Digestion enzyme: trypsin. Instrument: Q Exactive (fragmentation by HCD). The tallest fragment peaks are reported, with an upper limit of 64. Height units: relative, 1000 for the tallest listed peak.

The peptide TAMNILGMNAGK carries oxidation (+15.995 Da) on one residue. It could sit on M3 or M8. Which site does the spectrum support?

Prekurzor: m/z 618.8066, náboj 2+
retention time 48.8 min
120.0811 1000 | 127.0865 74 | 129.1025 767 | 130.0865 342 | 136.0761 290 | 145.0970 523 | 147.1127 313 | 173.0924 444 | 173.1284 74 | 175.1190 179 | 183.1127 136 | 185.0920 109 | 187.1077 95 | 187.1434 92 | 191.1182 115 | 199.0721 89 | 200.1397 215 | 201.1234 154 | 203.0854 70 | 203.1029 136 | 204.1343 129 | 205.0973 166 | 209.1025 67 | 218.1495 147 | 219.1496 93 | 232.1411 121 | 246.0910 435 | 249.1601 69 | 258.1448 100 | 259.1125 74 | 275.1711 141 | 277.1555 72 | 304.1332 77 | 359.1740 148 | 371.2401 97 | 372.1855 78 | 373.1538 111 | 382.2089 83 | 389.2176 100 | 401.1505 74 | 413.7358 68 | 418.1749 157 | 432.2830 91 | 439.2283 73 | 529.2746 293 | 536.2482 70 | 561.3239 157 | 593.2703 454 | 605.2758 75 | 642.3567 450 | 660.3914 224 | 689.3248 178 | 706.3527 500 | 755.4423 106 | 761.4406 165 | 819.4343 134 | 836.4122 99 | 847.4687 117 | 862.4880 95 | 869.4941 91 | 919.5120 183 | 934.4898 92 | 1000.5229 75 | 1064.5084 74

The modification must be on M8, not on M3, to fit b4+ at 418.1749, y6+ at 593.2703 and y7+ at 706.3527. The site is M8, and the peptide is written TAMNILGM[+15.9949]NAGK.

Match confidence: secure
Ion assignments: 147.1127 [y1+ +K] | 204.1343 [y2+ +G] | 275.1711 [y3+ +A] | 389.2176 [y4+ +N] | 536.2482 [y5+ +M[+15.9949]] | 593.2703 [y6+ +G] | 706.3527 [y7+ +L] | 819.4343 [y8+ +I] | 1064.5084 [y10+ +MN] | 173.0924 [b2+ +TA] | 304.1332 [b3+ +M] | 418.1749 [b4+ +N] | 129.1025 [y1-H2O+] | 130.0865 [y1-NH3+] | 187.1077 [y2-NH3+] | 258.1448 [y3-NH3+] | 372.1855 [y4-NH3+] | 529.2746 [y6-CH4SO+] | 642.3567 [y7-CH4SO+] | 689.3248 [y7-NH3+] | 755.4423 [y8-CH4SO+] | 1000.5229 [y10-CH4SO+] | 401.1505 [b4-NH3+] | 145.0970 [a2+] | 359.1740 [MNI internal]